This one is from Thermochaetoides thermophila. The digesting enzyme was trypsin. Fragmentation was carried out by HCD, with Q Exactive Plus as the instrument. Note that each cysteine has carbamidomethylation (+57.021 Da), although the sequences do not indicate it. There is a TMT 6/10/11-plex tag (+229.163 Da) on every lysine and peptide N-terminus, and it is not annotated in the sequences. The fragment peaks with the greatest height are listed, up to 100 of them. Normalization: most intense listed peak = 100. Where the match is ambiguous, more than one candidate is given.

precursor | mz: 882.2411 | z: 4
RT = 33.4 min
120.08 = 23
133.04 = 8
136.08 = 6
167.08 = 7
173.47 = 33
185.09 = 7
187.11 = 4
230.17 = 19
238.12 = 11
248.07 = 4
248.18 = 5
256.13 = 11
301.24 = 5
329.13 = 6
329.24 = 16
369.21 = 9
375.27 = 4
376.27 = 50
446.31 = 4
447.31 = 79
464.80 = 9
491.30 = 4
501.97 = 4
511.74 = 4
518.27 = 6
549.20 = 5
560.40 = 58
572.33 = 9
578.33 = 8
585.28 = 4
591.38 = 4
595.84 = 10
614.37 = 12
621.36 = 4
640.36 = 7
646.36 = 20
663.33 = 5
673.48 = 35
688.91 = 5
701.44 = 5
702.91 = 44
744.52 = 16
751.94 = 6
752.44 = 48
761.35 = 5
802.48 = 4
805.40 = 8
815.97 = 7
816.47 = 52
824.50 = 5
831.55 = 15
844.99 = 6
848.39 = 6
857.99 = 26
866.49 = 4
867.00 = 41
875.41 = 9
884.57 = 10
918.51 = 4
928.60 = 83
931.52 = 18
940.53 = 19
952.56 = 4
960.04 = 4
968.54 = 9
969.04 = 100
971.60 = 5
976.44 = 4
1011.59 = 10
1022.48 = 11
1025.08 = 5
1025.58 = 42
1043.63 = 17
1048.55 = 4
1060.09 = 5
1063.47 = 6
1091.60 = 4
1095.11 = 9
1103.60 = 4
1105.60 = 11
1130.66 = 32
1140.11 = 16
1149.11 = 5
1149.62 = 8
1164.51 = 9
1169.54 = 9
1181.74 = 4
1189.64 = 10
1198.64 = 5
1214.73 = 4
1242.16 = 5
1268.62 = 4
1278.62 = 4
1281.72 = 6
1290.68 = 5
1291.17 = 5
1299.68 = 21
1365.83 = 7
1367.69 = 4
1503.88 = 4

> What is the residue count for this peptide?
It contains 26 residues.

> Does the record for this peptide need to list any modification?
No, there is none to report.

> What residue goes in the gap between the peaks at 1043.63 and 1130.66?
That is a gap of 87.03, so it matches serine (S) (residue mass 87.03).

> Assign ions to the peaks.
376.27 -> y1 +K, 447.31 -> y2 +A, 560.40 -> y3 +L, 673.48 -> y4 +L, 744.52 -> y5 +A, 831.55 -> y6 +S, 928.60 -> y7 +P, 464.80 -> y7^2, 1043.63 -> y8 +D, 1130.66 -> y9 +S, 329.24 -> b1 +V, 595.84 -> b6^2, 646.36 -> b7^2 +T, 702.91 -> b8^2 +I, 1503.88 -> b9 +V, 752.44 -> b9^2, 816.47 -> b10^2 +Q, 867.00 -> b11^2 +T, 940.53 -> b12^2 +F, 969.04 -> b13^2 +G, 1025.58 -> b14^2 +L, 1105.60 -> b15^2 +C, 1149.11 -> b16^2 +S, 1198.64 -> b17^2 +V, 1242.16 -> b18^2 +S, 1299.68 -> b19^2 +D, 857.99 -> b11-H2O^2, 931.52 -> b12-H2O^2, 960.04 -> b13-H2O^2, 1140.11 -> b16-H2O^2, 1189.64 -> b17-H2O^2, 1290.68 -> b19-H2O^2, 1291.17 -> b19-NH3^2, 301.24 -> a1, 167.08 -> int. PS-H2O, 185.09 -> int. PS, 187.11 -> int. SV, 238.12 -> int. PSA-H2O, 248.07 -> int. CS, 256.13 -> int. PSA, 369.21 -> int. PSAL, 120.08 -> imm. F, 133.04 -> imm. C(cam), 136.08 -> imm. Y, 230.17 -> intact tag, 1149.62 -> b16^2 iso1

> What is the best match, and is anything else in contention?
VPEKYDTIVQTFGLCSVSDPSALLAK (secure)

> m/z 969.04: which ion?
At m/z 969.04 the ion is b13^2, which denotes the first 13 residues (VPEKYDTIVQTFG), charge 2+.

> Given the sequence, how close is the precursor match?
With a calculated m/z of 882.2425, the error comes to -1.6 ppm.

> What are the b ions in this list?
b1, b6, b7, b8, b9, b10, b11, b12, b13, b14, b15, b16, b17, b18 and b19.

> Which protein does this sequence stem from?
Methyltransferase-like protein (CTHT_0042840, G0SAM8, Chaetomium thermophilum), residues 376 to 401.